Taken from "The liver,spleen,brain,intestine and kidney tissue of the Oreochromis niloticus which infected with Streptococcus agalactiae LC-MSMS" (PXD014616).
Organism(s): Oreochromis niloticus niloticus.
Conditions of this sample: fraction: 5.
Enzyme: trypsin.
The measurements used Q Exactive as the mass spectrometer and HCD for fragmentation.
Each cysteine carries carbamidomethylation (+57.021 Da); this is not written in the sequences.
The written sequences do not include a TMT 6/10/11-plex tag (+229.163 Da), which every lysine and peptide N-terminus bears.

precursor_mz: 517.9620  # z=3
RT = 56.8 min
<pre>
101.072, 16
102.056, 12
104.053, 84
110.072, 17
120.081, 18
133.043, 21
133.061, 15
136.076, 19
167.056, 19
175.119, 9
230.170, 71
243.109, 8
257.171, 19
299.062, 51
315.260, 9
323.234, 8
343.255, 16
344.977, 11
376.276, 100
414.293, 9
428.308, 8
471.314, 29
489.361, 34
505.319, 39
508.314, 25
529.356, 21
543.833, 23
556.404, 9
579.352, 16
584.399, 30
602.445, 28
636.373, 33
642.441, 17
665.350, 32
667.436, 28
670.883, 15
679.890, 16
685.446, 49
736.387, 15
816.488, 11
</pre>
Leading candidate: IAGLTMACEK [99%]
Elemental formula: C61[13C]8H120N14[15N]2O19S2 | Monoisotopic mass: 1550.8566 Da | Error: +4.9 ppm | Share of listed intensity explained: 56% | Source protein: Protein S100 (s100a10b, I3JGI1) | Organism: Oreochromis niloticus | Specificity: one end was not made by the enzyme
Labelled peaks:
imm. E 102.056
imm. M 104.053
imm. C(cam) 133.043
cleaved tag 230.170
a1 315.260
b1 343.255
y1 376.276
b2 414.293
b3 471.314
y2 505.319
a4 556.404
b4 584.399
y3 665.350
b5-18 667.436
b5 685.446
y4 736.387
b6 816.488